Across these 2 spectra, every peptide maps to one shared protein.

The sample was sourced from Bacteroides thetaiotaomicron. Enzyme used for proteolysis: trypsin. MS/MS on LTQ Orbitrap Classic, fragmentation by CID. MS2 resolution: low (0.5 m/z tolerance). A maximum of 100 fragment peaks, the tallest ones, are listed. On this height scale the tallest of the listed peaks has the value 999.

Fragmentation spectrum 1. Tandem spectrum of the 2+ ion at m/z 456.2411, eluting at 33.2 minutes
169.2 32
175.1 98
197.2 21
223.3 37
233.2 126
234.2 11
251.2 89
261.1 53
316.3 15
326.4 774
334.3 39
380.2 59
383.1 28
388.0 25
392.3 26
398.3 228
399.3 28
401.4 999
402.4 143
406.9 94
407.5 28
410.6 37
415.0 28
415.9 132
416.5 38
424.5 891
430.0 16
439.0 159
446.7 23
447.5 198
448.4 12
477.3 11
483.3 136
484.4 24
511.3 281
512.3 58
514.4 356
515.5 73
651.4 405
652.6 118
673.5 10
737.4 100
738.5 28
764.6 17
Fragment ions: y1 at 175.1, y3 at 401.4, y4 at 514.4, y5 at 651.4, y5++ at 326.4, b2 at 261.1, b3 at 398.3, b4 at 511.3, b6 at 737.4, b3-H2O at 380.2, a2 at 233.2, a4 at 483.3, precursor-H2O++ at 447.5, b3 iso1 at 399.3, y3 iso1 at 402.4, b4 iso1 at 512.3, y4 iso1 at 515.5, y5 iso1 at 652.6, b6 iso1 at 738.5
Possible identities: {"M(+15.99)LHIPER": "99%"}

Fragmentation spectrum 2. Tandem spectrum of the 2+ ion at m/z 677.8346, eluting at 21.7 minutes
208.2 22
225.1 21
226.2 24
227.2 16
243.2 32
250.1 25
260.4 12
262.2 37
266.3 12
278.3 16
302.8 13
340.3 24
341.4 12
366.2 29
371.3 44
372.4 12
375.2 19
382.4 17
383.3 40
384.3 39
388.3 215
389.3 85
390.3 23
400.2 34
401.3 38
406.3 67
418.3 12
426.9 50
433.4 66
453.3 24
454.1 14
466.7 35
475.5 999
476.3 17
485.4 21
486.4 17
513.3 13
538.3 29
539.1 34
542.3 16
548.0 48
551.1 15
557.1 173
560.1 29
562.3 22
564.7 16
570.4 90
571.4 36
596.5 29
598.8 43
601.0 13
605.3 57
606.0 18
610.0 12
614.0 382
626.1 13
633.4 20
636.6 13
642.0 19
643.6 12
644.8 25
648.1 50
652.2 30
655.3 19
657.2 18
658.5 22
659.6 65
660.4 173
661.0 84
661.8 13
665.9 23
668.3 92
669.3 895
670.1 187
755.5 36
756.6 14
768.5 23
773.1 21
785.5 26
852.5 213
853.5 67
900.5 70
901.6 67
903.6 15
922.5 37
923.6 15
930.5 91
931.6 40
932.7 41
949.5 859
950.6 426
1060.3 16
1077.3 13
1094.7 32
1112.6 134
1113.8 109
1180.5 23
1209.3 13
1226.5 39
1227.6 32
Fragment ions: y2 at 262.2, y4 at 433.4, y5 at 570.4, y7 at 755.5, y8 at 852.5, y8++ at 426.9, y9 at 949.5, y9++ at 475.5, y10 at 1112.6, y10++ at 557.1, y11++ at 614.0, b2 at 243.2, b3 at 406.3, b7 at 785.5, b8 at 922.5, y10-H2O at 1094.7, b2-NH3 at 226.2, b3-H2O at 388.3, b4-H2O at 485.4, b7-NH3 at 768.5, precursor-H2O++ at 669.3, y5 iso1 at 571.4, y7 iso1 at 756.6, y8 iso1 at 853.5, b8 iso1 at 923.6, y9 iso1 at 950.6, y10 iso1 at 1113.8
Possible identities: {"KNYPPGQHGNSR": "99%"}

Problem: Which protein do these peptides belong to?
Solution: Small ribosomal subunit protein uS4 (rpsD, Q8A4A1).

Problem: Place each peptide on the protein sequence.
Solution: KNYPPGQHGNSR (29-40), MLHIPER (177-183).

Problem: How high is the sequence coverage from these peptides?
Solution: Of 201 residues, they cover 19 (9%).